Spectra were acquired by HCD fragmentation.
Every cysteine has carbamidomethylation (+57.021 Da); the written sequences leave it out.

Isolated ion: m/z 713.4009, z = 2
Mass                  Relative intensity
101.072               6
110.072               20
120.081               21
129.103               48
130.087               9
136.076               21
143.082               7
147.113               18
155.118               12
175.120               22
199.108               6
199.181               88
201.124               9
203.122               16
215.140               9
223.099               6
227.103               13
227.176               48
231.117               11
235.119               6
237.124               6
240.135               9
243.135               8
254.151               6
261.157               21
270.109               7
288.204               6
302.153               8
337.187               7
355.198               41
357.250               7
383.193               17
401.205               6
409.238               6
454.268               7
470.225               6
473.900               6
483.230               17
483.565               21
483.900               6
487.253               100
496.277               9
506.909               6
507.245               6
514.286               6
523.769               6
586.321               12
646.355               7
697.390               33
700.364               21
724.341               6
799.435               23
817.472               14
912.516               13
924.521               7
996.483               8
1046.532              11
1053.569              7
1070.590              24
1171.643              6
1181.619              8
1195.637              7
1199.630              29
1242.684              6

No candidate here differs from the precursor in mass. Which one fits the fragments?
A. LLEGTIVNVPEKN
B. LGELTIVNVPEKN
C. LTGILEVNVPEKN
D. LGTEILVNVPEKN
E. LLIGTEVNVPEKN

A, namely LLEGTIVNVPEKN. Match counts for b and y ions: 10 for A, 7 for B, 6 for C, 8 for D and 7 for E.

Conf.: 99%
Ion assignments: [(487.253, "y4"), (199.181, "a2"), (227.176, "b2"), (355.198, "int PEK"), (1199.630, "y11"), (1070.590, "y10"), (799.435, "y7"), (700.364, "y6"), (261.157, "y2"), (227.103, "int PE"), (912.516, "y8"), (586.321, "y5"), (496.277, "b5-18"), (215.140, "int TI"), (243.135, "int LE"), (1181.619, "y11-18"), (337.187, "int PEK-18"), (1053.569, "y10-17"), (454.268, "int VPEK"), (401.205, "int LEGT"), (199.108, "int PE-28"), (470.225, "y4-17"), (514.286, "b5")]